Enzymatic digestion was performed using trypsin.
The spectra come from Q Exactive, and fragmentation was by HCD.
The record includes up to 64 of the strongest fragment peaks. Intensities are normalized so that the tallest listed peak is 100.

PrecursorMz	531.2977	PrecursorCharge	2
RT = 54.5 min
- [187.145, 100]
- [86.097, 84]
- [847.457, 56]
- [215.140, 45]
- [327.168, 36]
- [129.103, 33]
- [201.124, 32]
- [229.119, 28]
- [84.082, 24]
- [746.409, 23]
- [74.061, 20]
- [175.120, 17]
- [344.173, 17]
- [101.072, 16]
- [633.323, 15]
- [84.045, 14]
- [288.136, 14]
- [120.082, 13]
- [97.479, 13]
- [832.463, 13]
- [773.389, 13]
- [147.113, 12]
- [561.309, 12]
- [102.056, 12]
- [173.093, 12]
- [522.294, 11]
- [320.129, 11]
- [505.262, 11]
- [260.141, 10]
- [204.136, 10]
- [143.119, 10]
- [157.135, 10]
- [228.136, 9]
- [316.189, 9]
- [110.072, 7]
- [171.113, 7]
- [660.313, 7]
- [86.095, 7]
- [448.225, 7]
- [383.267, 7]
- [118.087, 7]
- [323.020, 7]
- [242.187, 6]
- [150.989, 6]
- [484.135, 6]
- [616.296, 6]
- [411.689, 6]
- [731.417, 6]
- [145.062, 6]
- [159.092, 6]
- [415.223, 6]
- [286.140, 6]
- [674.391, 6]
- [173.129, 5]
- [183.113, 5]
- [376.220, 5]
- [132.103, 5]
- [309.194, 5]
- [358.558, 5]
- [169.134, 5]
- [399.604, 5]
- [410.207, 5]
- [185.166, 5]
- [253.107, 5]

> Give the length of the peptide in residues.
Residues: 10.

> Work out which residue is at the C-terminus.
Lysine, K.

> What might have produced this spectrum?
TLTLQEATGK
Assignment confidence: very high, 99%
Runners-up: none in contention

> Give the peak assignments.
74.061 = a1 | 84.045 = imm. E-H2O | 84.082 = imm. K-NH3 | 86.097 = imm. L/I | 101.072 = imm. Q | 102.056 = imm. E | 129.103 = y1-H2O | 147.113 = y1 | 173.093 = internal-AT | 187.145 = a2 | 204.136 = y2 | 215.140 = b2 | 316.189 = b3 | 376.220 = y4 | 415.223 = y8-H2O^2 | 505.262 = y5 | 522.294 = precursor-H2O^2 | 616.296 = y6-NH3 | 633.323 = y6 | 746.409 = y7 | 847.457 = y8

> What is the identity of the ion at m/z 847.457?
The identity of the m/z 847.457 peak is y8: the last 8 residues (TLQEATGK), charge 1+.

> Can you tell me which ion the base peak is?
The peak at m/z 187.145 comes from a2, that is, the first 2 residues (TL), charge 1+, minus CO.

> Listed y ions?
y1, y2, y4, y5, y6, y7 and y8.

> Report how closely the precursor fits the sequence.
Against the calculated m/z of 531.2955, the error is +4.1 ppm.